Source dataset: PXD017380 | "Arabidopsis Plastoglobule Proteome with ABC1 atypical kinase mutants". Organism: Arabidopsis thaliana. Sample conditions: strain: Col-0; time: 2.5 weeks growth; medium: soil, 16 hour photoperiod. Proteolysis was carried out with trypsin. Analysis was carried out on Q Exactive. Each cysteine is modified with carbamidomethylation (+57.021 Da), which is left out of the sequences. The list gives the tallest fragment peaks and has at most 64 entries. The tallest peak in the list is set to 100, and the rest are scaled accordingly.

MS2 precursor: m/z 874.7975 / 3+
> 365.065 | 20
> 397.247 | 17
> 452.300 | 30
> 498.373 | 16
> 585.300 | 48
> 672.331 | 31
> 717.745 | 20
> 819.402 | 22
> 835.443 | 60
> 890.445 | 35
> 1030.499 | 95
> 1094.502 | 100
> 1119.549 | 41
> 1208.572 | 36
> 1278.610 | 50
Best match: TM(ox)FGVAVIPSVLLAIGM(ox)AFSPESPR (confidence 0.90)
Formula: C119H192N28O34S2 | Monoisotopic mass: 2621.3597 Da | Explained intensity: 74% | Backbone bonds with an ion: 7 of 24 | Neutral mass: 2621.371 Da | Stretches of unproven order: T1-I8, P9-L13, A14-I15, G16-M17, P21-R25
What each peak is:
397.247 → int. VIPS
585.300 → y5
672.331 → y6
819.402 → y7
835.443 → b8
890.445 → y8
1030.499 → y10-CH4SO
1094.502 → y10
1278.610 → y12